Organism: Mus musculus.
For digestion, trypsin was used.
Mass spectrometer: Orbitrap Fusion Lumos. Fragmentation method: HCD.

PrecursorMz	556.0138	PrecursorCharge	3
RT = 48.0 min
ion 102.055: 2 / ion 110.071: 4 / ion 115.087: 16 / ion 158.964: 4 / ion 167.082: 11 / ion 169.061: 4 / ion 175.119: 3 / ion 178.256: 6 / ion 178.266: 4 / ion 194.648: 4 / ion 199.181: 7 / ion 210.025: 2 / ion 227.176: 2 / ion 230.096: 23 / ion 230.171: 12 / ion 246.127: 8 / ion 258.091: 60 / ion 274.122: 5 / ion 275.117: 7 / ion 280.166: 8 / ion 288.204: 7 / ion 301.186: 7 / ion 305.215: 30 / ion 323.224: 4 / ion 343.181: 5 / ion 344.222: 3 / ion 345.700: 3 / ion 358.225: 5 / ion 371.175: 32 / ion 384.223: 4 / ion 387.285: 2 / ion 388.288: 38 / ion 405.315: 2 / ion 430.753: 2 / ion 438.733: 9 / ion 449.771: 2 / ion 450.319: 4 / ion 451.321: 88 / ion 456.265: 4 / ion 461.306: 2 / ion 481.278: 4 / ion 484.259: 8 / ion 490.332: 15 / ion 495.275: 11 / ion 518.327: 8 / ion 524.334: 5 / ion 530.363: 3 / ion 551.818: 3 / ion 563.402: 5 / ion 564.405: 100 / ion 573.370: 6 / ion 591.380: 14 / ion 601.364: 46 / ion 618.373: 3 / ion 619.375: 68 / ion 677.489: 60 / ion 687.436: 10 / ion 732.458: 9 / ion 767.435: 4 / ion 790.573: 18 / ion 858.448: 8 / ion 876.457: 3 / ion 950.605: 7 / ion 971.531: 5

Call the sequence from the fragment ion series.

Precursor m/z 556.0138, charge 3+, neutral mass 1665.020 Da.

y series read C-terminus first; origin at water plus a proton (19.018):
y1 451.321: +432.303 = K(+304.21)
y2 564.405: +113.084 = L/I
y3 677.489: +113.084 = L/I
y4 790.573: +113.084 = L/I
y5 950.605: +160.032 = C(+57.02)
Delta mass, final y ion to intact peptide (MH+): 715.42 = unidentified residues

Series: b; read from: N-terminus; start: a proton (1.007):
b? 619.375: +618.368 = possibly K(+304.21) + W
b? 876.457: +257.082 = possibly C(+57.02) + P, or E + Q

The complement of y 950.605 lies 97.05 from b 619.375: P

Reading, N- to C-terminus: <gap 618.368>PC[Carbamidomethyl]LLLK[TMTpro] (unresolved stretches are given as masses). L = Leu or Ile.

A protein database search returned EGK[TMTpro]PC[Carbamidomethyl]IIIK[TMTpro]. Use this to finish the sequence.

- EGK[TMTpro]: calculated 618.366, observed 618.368
Its calculated mass is 1665.014 Da, and the precursor gives 1665.020.

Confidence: 0.99
Annotation: 451.321 = y1, 564.405 = y2, 677.489 = y3, 790.573 = y4, 950.605 = y5, 524.334 = y6^2, 619.375 = b3, 876.457 = b5, 438.733 = b5^2, 495.275 = b6^2, 551.818 = b7^2, 169.061 = b2-H2O, 601.364 = b3-H2O, 301.186 = b3-H2O^2, 858.448 = b5-H2O, 971.531 = b6-H2O, 102.055 = a1, 591.380 = a3, 199.181 = internal-II-CO, 227.176 = internal-II, 230.096 = internal-PC[Carbamidomethyl]-CO, 246.127 = internal-C[Carbamidomethyl]I-CO, 258.091 = internal-PC[Carbamidomethyl], 274.122 = internal-C[Carbamidomethyl]I, 371.175 = internal-PC[Carbamidomethyl]I, 484.259 = internal-PC[Carbamidomethyl]II, 490.332 = internal-GK[TMTpro], 530.363 = internal-K[TMTpro]P, 305.215 = tag ion